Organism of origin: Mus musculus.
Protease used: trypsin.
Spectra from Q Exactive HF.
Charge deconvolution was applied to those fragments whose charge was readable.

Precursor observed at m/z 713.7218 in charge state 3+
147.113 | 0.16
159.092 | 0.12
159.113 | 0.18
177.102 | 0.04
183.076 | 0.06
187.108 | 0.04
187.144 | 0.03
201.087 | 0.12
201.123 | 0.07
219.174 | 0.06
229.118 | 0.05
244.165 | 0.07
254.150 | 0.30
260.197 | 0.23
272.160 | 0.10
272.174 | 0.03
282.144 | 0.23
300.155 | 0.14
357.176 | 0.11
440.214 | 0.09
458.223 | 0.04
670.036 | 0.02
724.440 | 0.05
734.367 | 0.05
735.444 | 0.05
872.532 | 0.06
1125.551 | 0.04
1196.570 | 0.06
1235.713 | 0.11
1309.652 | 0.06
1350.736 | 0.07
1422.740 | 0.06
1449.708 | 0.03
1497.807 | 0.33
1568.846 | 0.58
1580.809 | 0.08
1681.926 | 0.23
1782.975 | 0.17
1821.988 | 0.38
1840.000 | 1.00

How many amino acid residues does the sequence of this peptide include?
19 residues.

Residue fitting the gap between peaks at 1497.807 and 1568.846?
Gap of 71.039 observed, consistent with residue mass 71.037 for alanine (A).

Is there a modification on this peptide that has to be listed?
Reportable modification: yes; acetylation on the N-terminus.

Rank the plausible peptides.
(ac)-ASVGTLAFDEYGRPFLIIK - 0.99

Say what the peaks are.
147.113 → y1
159.113 → internal SV-CO
183.076 → b2-H2O
187.108 → internal SV
187.144 → y3(2+)
201.087 → b2
260.197 → y2
272.160 → a3
282.144 → b3-H2O
300.155 → b3
357.176 → b4
440.214 → b5-H2O
458.223 → b5
1235.713 → y10
1350.736 → y11
1497.807 → y12
1568.846 → y13
1681.926 → y14
1782.975 → y15
1821.988 → y16-H2O
1840.000 → y16

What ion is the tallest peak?
At m/z 1840.000: y16, corresponding to the last 16 residues (GTLAFDEYGRPFLIIK), charge 1+.